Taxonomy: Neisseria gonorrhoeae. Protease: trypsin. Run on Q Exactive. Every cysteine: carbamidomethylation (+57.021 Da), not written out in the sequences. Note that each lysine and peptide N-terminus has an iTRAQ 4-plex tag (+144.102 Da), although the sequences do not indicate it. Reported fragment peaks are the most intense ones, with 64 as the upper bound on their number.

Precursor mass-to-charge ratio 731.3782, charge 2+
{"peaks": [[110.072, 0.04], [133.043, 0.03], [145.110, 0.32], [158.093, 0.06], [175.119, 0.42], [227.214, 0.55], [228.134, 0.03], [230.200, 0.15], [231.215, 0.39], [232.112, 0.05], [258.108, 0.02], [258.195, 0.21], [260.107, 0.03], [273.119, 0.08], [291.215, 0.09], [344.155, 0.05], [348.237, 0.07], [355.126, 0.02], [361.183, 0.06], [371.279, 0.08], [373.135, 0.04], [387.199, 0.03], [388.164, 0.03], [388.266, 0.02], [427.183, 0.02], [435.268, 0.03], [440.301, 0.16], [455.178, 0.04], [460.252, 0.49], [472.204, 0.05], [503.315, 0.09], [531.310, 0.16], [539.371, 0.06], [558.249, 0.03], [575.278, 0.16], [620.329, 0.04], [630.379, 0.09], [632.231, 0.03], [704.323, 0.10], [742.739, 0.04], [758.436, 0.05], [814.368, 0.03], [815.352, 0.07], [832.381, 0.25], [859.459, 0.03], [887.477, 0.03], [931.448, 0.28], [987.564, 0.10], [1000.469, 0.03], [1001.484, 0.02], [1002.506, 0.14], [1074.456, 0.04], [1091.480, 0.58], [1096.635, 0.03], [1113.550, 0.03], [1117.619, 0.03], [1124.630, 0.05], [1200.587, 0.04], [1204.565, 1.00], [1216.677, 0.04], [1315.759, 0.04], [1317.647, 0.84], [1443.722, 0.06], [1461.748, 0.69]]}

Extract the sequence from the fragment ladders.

A neutral mass of 1460.742 Da follows from the precursor at m/z 731.3782 with charge 2+.

y series, read from the C-terminus, starting from water plus a proton (19.018):
y1 175.119: +156.101 = R
y(n) 361.183: +186.064 = a gap (could be W, or A + D, or E + G, in either order)
y(n) 460.252: +99.069 = V
y(n) 575.278: +115.026 = D
y(n) 704.323: +129.045 = E
y(n) 832.381: +128.058 = Q
y(n) 931.448: +99.067 = V
y(n) 1091.480: +160.032 = C(+57.02)
y(n) 1204.565: +113.085 = L/I
From the last y ion up to MH+: 257.18 = L/I with the terminal +144.10

The b series goes from the N-terminus, and its starting value is a proton (1.007):
b1 258.195: +257.188 = L/I with the terminal +144.10
b2 371.279: +113.084 = L/I
b3 531.310: +160.031 = C(+57.02)
b4 630.379: +99.069 = V
b5 758.436: +128.057 = Q
b6 887.477: +129.041 = E
b7 1002.506: +115.029 = D

Partial sequence: LLCVQEDV[186.064 Da]R. Any L could be I.

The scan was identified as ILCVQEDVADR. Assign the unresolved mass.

186.064 = AD (calculated 186.064)
Total: 1460.742 Da calculated, 1460.742 Da from the precursor.

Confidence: 99%
Matched peaks:
133.04  imm C(cam)
145.11  whole tag
158.09  y1-NH3
175.12  y1
228.13  internal VQ
230.20  a1
232.11  internal CV-CO
258.11  internal QE
258.20  b1
260.11  internal CV
273.12  y2-NH3
344.16  y3-NH3
355.13  internal QED-H2O
361.18  y3
371.28  b2
373.14  internal QED
388.16  internal CVQ
460.25  y4
472.20  internal VQED
503.32  a3
531.31  b3
558.25  y5-NH3
575.28  y5
630.38  b4
704.32  y6
758.44  b5
814.37  y7-H2O
815.35  y7-NH3
832.38  y7
887.48  b6
931.45  y8
1002.51  b7
1074.46  y9-NH3
1091.48  y9
1204.57  y10
1461.75  precursor